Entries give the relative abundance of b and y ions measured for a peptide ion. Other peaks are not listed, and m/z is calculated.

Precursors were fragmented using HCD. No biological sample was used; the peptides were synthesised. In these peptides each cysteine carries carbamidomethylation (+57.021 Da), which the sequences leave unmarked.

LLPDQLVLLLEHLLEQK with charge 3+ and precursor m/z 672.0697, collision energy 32
147.113, 0.10 "y1"
227.175, 0.53 "b2"
275.171, 0.18 "y2"
384.224, 0.13 "y6++"
404.214, 0.13 "y3"
448.745, 0.03 "y7++"
505.287, 0.08 "y8++"
517.298, 0.23 "y4"
561.830, 0.13 "y9++"
618.372, 0.24 "y10++"
630.382, 0.19 "y5"
667.906, 0.24 "y11++"
724.448, 0.22 "y12++"
767.441, 0.30 "y6"
779.466, 0.26 "b7"
788.477, 0.30 "y13++"
845.991, 0.39 "y14++"
892.550, 0.03 "b8"
894.517, 1.00 "y15++"
896.484, 0.39 "y7"
1009.568, 0.49 "y8"
1122.652, 0.45 "y9"
1235.736, 0.58 "y10"
1334.804, 0.30 "y11"
1384.820, 0.11 "b12"
1447.888, 0.09 "y12"

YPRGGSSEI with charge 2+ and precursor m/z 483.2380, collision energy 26
132.102, 0.41 "y1"
261.145, 0.03 "y2"
309.653, 0.01 "b6++"
348.177, 0.01 "y3"
353.169, 0.02 "b7++"
401.706, 0.04 "y8++"
417.224, 0.02 "b3"
417.691, 0.32 "b8++"
531.267, 0.02 "b5"
618.299, 0.09 "b6"
705.331, 0.31 "b7"
802.405, 0.13 "y8"
834.374, 1.00 "b8"

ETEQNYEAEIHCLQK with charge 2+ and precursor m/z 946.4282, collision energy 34
147.113, 0.17 "y1"
231.098, 0.28 "b2"
275.171, 0.15 "y2"
360.140, 0.09 "b3"
388.255, 0.24 "y3"
488.199, 0.03 "b4"
548.286, 0.82 "y4"
602.242, 0.03 "b5"
645.811, 0.03 "y10++"
685.345, 1.00 "y5"
798.429, 0.41 "y6"
927.472, 0.30 "y7"
998.509, 0.52 "y8"
1127.551, 0.52 "y9"
1290.615, 0.34 "y10"
1404.658, 0.21 "y11"

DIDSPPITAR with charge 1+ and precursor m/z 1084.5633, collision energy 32
175.119, 0.09 "y1"
229.118, 0.01 "b2"
246.156, 0.02 "y2"
344.145, 0.02 "b3"
347.204, 0.01 "y3"
431.177, 0.02 "b4"
528.230, 0.02 "b5"
557.341, 0.01 "y5"
625.283, 0.01 "b6"
654.393, 0.17 "y6"
738.367, 0.01 "b7"
741.425, 1.00 "y7"
839.415, 0.04 "b8"
856.452, 0.02 "y8"
969.536, 0.19 "y9"

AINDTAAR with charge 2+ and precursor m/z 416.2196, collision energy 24
175.119, 0.07 "y1"
185.128, 0.23 "b2"
418.241, 0.18 "y4"
533.268, 0.14 "y5"
647.311, 1.00 "y6"
760.395, 0.06 "y7"

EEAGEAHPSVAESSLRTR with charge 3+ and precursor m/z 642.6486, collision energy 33
175.119, 0.05 "y1"
259.092, 0.12 "b2"
276.167, 0.02 "y2"
316.696, 0.01 "y5++"
330.130, 0.01 "b3"
360.212, 0.09 "y6++"
387.151, 0.01 "b4"
460.251, 0.01 "y8++"
509.786, 0.01 "y9++"
516.194, 0.01 "b5"
553.302, 0.04 "y10++"
587.231, 0.01 "b6"
601.828, 1.00 "y11++"
632.384, 0.02 "y5"
670.357, 0.23 "y12++"
705.876, 0.28 "y13++"
719.416, 0.03 "y6"
724.290, 0.02 "b7"
770.397, 0.07 "y14++"
798.908, 0.25 "y15++"
834.427, 0.30 "y16++"
848.458, 0.01 "y7"
898.948, 0.02 "y17++"
919.496, 0.02 "y8"
1105.596, 0.02 "y10"
1202.649, 0.04 "y11"